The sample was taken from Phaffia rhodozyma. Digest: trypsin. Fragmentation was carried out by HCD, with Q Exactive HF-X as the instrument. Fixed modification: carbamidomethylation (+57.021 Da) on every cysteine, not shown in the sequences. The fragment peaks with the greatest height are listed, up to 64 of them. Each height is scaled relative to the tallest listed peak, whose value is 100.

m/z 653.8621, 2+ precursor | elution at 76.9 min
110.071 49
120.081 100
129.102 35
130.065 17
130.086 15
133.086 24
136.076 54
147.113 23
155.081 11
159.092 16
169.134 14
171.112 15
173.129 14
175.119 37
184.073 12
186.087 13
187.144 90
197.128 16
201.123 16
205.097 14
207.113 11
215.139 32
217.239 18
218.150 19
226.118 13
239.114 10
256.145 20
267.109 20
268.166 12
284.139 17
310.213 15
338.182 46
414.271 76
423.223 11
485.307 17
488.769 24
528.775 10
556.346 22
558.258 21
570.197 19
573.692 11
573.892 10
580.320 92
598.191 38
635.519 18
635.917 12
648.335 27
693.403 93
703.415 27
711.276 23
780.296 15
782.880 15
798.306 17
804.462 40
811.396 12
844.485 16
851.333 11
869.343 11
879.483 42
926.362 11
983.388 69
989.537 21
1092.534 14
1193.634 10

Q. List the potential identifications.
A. LGFGQTFAAPVAK, 0.99

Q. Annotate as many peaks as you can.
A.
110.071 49 ?
120.081 100 imm(F)
129.102 35 y1-H2O
130.065 17 ?
130.086 15 y1-NH3
133.086 24 ?
136.076 54 ?
147.113 23 y1
155.081 11 ?
159.092 16 ?
169.134 14 ?
171.112 15 b2
173.129 14 ?
175.119 37 ?
184.073 12 ?
186.087 13 ?
187.144 90 ?
197.128 16 ?
201.123 16 y2-NH3
205.097 14 ?
207.113 11 ?
215.139 32 ?
217.239 18 ?
218.150 19 y2
226.118 13 ?
239.114 10 ?
256.145 20 ?
267.109 20 ?
268.166 12 int. APV
284.139 17 ?
310.213 15 ?
338.182 46 ?
414.271 76 y4
423.223 11 ?
485.307 17 y5
488.769 24 ?
528.775 10 ?
556.346 22 y6
558.258 21 ?
570.197 19 ?
573.692 11 ?
573.892 10 ?
580.320 92 ?
598.191 38 ?
635.519 18 ?
635.917 12 ?
648.335 27 ?
693.403 93 ?
703.415 27 y7
711.276 23 ?
780.296 15 ?
782.880 15 ?
798.306 17 ?
804.462 40 y8
811.396 12 ?
844.485 16 ?
851.333 11 ?
869.343 11 ?
879.483 42 ?
926.362 11 ?
983.388 69 ?
989.537 21 y10
1092.534 14 ?
1193.634 10 y12

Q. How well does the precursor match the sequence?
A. m/z (calc) = 653.8613; error = +1.2 ppm.